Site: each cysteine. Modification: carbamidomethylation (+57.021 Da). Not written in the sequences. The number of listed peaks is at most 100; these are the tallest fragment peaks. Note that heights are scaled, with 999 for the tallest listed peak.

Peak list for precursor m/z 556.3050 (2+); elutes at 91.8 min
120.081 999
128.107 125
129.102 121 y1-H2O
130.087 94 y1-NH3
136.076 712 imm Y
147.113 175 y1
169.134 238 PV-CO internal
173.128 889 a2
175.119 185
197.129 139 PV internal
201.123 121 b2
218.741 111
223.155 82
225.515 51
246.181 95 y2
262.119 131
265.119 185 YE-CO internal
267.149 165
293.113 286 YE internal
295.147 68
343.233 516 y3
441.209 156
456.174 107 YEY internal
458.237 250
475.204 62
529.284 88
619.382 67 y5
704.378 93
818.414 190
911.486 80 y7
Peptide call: SIYEYLPVK, probability 99%
Chemical formula: C54H82N10O15 | Calculated monoisotopic mass: 1110.5961 Da | Precursor error: -0.6 ppm | Explained intensity: 58% | Backbone bonds with an ion: 5 of 8 | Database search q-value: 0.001 | Observed mass: 1110.595 Da | Termini: one end was not made by the enzyme | Order taken from the database: S1-I2, Y3-E4, Y5-L6

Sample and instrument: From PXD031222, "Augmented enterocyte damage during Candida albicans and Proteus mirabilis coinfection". Species in the dataset: Candida albicans and Proteus mirabilis HI4320. The sample: strain: HI4320; medium: KBM cell culture medium; treatment: none (unconditioned medium); time: 5 h. Proteolytic enzyme: trypsin. Which instrument? Q Exactive HF.